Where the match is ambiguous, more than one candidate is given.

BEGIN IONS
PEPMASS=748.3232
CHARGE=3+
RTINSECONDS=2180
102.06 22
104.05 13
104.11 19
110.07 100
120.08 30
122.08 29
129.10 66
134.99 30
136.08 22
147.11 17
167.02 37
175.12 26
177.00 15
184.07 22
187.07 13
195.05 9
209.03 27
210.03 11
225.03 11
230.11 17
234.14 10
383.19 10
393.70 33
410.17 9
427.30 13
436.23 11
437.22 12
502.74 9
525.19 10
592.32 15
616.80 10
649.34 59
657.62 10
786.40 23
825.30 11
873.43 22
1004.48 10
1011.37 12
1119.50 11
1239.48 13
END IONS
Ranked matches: {"[Acetyl]-TEHDDGQGELDMSHGGVGGFR": "99%"}
Modifications: acetylation on the N-terminus
Mass error: +5.9 ppm
Matched intensity: 57%
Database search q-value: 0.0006
Protein match: KH_dom_type_1 domain-containing protein (A0A1I8GCA0)
Position in protein: 2-22
Ions assigned:
y1: 175.12
y4: 436.23
y6: 592.32
y7: 649.34
y8: 786.40
y8^2: 393.70
y9: 873.43
y9^2: 437.22
y10: 1004.48
y10^2: 502.74
y11: 1119.50
y12^2: 616.80
y19^3: 657.62
b3: 410.17
b4: 525.19
b7: 825.30
b9: 1011.37
b11: 1239.48
GE internal: 187.07
imm E: 102.06
imm M: 104.05
imm H: 110.07
imm F: 120.08

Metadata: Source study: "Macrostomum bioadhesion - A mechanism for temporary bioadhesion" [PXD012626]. Taxon: Macrostomum lignano. The sample: strain: DV1. Protease for the digest: trypsin. Note that the data were acquired on Q Exactive with HCD fragmentation.